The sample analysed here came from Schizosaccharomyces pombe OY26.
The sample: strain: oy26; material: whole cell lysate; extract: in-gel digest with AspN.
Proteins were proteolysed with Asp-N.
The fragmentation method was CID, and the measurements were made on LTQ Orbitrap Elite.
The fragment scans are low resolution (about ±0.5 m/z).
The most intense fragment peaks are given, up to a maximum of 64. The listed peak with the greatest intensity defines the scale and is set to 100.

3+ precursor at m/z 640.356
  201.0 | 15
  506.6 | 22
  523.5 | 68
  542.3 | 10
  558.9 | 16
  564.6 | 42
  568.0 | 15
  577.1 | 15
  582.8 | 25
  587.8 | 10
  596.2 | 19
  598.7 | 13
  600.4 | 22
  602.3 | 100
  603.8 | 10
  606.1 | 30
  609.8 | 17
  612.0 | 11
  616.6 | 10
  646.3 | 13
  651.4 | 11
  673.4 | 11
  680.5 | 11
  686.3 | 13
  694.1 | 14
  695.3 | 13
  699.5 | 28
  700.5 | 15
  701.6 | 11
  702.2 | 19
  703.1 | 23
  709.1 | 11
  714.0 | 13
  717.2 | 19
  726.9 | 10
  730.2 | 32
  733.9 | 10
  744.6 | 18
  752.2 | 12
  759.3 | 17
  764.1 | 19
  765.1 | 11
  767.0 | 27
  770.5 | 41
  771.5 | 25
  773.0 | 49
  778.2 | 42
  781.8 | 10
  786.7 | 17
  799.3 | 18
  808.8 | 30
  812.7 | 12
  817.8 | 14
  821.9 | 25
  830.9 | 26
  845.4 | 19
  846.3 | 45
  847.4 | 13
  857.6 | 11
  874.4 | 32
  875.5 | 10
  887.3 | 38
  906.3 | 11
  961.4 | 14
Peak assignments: y10(2+) = 523.5; y16(3+) = 564.6; y17(3+) = 602.3; y6 = 616.6; b6 = 646.3; y13(2+) = 703.1; b13(2+) = 717.2; y7 = 744.6; b7 = 759.3; y14(2+) = 767.0; y15(2+) = 817.8; y8 = 845.4; y16(2+) = 846.3; b8 = 874.4; b8 isotope = 875.5; b16(2+) = 887.3; b9 = 961.4
Putative IDs:
1. DLGTKMIDSLTKEKVLAG - 99%
Chemical formula: C83H147N21O28S
Explained intensity: 37%
Cleavages seen: 14 of 17
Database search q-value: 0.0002
Organism: Schizosaccharomyces pombe